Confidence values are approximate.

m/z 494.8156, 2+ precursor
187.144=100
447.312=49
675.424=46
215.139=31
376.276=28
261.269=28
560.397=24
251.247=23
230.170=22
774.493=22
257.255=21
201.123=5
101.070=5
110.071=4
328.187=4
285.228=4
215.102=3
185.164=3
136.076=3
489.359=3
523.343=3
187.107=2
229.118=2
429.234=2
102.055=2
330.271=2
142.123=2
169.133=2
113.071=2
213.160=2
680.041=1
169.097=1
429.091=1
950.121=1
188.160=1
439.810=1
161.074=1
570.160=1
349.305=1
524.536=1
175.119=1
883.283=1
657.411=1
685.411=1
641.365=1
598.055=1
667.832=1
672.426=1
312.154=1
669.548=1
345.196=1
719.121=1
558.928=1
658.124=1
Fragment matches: 185.164 = int(IV-CO), 187.107 = int(VD-CO), 187.144 = a2, 201.123 = int(DI-CO), 213.160 = int(IV), 215.102 = int(VD), 215.139 = b2, 229.118 = int(DI), 230.170 = cleaved tag, 328.187 = int(IVD), 376.276 = y1, 429.234 = b4, 447.312 = y2, 560.397 = y3, 657.411 = y4-H2O, 675.424 = y4, 774.493 = y5
Sequence: TIVDIAK[TMT6plex] 0.50; else TLVDIAK[TMT6plex] 0.50
Precursor neutral mass: 987.617 Da

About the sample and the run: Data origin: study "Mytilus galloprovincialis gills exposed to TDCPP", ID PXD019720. The sample was obtained from Mytilus galloprovincialis. Experimental condition: run type: fraction series; material: gills; mixed conditions: control, solvent control (acetone) and TDCPP 10 µg/L at 7 and 28 days; extract: high pH reversed-phase peptide fraction; fraction: fraction 3. Proteolysis was carried out with trypsin. Acquired on LTQ Orbitrap Elite.